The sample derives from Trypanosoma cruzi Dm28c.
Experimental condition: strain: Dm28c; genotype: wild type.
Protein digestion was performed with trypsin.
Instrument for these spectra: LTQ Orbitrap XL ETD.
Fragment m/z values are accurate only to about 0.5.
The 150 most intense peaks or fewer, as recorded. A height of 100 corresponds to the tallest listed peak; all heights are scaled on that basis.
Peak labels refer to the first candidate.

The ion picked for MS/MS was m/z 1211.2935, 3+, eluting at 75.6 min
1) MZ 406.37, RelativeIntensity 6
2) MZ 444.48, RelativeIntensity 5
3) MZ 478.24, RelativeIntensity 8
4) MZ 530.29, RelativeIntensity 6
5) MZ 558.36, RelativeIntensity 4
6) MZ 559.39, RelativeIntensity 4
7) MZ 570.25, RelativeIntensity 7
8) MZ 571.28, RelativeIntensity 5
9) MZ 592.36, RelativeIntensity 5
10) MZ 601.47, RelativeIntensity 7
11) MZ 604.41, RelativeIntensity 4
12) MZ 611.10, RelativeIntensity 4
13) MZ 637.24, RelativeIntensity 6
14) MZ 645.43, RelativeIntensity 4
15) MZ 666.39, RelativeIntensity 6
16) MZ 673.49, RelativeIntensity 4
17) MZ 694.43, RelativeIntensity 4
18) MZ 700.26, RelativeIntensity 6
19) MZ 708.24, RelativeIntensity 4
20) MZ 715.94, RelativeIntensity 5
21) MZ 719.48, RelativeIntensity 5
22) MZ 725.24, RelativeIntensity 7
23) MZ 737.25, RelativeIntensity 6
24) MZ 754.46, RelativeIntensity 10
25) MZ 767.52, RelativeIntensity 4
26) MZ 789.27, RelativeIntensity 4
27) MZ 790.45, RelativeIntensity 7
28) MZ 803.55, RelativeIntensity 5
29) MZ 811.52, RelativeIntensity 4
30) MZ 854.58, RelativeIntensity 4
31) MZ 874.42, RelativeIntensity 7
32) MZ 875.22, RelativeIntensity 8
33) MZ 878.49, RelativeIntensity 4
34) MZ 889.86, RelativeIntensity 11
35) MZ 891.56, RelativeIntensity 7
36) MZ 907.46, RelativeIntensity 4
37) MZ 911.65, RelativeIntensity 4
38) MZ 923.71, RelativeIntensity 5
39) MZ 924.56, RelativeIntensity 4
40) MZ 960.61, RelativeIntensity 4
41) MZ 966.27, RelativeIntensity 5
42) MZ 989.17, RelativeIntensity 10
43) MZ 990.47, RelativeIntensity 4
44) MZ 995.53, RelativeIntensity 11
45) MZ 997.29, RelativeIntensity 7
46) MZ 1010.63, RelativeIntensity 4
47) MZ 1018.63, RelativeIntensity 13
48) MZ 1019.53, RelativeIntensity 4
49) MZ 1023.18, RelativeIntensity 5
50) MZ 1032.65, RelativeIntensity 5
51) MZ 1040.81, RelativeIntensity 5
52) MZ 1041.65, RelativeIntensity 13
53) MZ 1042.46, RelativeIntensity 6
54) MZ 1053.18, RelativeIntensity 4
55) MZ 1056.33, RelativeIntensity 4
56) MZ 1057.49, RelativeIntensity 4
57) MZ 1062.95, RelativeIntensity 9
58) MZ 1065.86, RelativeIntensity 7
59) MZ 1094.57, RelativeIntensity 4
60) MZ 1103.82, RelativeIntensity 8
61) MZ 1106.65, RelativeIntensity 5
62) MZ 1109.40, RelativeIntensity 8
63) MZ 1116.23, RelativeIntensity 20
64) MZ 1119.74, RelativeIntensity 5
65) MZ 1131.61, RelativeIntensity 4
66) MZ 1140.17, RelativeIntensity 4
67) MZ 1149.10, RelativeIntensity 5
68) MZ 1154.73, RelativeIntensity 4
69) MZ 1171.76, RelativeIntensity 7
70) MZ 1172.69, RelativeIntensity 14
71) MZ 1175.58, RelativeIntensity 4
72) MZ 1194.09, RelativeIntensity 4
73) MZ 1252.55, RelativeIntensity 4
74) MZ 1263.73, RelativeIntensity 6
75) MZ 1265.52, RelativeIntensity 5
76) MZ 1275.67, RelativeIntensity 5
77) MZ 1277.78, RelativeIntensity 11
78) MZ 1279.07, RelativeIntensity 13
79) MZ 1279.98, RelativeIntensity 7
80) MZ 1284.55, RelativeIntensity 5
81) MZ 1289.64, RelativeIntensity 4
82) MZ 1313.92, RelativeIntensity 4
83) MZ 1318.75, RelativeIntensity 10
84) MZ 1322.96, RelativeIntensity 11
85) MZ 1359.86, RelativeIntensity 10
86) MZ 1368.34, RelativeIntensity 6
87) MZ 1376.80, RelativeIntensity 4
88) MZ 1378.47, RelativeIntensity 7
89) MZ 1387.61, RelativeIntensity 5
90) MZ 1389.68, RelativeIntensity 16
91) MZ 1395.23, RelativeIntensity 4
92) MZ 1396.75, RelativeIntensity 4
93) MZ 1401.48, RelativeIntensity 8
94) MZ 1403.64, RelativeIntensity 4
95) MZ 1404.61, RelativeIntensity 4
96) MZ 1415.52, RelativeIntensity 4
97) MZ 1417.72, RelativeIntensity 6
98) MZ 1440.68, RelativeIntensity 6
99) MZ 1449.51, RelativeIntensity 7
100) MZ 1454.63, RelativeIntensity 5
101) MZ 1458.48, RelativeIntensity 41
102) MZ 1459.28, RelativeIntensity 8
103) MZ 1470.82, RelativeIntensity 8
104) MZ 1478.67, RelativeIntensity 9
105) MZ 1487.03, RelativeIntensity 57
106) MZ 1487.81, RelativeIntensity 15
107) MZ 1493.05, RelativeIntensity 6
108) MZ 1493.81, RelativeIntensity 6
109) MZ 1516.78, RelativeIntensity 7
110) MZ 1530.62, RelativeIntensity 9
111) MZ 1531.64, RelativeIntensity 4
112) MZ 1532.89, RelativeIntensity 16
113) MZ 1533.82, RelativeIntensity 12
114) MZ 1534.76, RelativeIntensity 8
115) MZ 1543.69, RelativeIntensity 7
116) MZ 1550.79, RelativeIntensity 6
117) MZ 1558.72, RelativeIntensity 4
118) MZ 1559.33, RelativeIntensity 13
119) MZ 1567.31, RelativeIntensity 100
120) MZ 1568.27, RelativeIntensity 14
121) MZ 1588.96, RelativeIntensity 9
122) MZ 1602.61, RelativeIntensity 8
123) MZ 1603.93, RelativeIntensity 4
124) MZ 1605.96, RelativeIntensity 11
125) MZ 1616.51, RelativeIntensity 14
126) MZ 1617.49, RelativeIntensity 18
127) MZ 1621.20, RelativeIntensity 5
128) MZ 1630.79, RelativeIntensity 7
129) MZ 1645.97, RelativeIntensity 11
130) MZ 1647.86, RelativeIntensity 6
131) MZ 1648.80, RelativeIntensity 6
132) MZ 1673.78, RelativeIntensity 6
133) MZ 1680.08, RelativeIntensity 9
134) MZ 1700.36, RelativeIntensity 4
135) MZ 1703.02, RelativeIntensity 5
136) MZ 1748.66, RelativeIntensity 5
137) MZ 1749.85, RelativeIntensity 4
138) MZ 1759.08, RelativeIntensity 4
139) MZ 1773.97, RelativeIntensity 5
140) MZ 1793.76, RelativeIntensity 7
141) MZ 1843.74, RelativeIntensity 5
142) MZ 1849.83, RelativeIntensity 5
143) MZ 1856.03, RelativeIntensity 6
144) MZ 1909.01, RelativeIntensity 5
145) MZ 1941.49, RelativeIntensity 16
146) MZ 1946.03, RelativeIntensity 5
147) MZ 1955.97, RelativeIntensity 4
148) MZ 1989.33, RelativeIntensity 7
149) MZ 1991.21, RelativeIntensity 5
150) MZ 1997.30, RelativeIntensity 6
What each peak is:
y5+	558.36
y6+ +D	673.49
y11+	1277.78
y14+ +LNT	1605.96
y21++	1116.23
y24++ +VVQ	1279.07
y27++ +PC(cam)T	1458.48
y28++ +G	1487.03
y30++ +VC(cam)	1616.51
b15+	1543.69
y14-NH3+	1588.96
b10-H2O+	1057.49
b13+ or y26-NH3++	1401.48
Sequence: VGMLVC(cam)GPC(cam)TVVQAALGEALLNTPQEHLDQIVAK
Assignment confidence: 0.90
Modified residues: carbamidomethylation on C6 and carbamidomethylation on C9
Intensity explained: 17%
Cleavages seen: 10 of 33
Precursor neutral mass: 3630.859 Da